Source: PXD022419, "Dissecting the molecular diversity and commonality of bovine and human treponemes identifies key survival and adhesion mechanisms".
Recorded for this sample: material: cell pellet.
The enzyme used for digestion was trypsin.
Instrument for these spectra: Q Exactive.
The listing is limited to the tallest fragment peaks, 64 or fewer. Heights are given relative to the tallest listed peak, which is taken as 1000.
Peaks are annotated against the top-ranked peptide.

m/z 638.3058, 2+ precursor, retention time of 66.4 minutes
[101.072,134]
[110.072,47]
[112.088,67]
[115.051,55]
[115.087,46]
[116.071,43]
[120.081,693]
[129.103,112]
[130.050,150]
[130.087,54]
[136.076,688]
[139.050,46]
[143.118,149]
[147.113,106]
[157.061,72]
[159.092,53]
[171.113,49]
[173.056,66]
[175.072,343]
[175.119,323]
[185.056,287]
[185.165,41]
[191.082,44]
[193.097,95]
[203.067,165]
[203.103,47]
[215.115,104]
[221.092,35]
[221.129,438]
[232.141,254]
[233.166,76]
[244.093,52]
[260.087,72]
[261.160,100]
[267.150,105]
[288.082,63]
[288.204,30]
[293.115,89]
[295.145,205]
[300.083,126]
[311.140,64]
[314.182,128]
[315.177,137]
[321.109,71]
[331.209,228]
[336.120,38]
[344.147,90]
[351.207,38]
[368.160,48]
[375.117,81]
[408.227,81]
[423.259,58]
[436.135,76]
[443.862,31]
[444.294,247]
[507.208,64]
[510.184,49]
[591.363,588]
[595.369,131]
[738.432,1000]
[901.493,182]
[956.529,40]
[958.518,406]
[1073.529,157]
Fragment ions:
175.12 y1 +R
232.14 y2 +G
331.21 y3 +V
444.29 y4 +I
591.36 y5 +F
738.43 y6 +F
901.49 y7 +Y
958.52 y8 +G
203.07 b2 +DS
375.12 b4 +DG
215.12 y2-NH3
314.18 y3-NH3
185.06 b2-H2O
300.08 b3-H2O
175.07 a2
173.06 int. DG
193.10 int. GY-CO
221.09 int. GY
233.17 int. FI-CO
260.09 int. SDG
261.16 int. FI
267.15 int. FF-CO
295.15 int. FF
311.14 int. YF
336.12 int. DGY
368.16 int. GYF
408.23 int. FFI
112.09 imm(R-NH3)
120.08 imm(F)
136.08 imm(Y)
Candidates:
1. DSDGYFFIVGR: 0.99
Mods: none
Explained intensity: 71%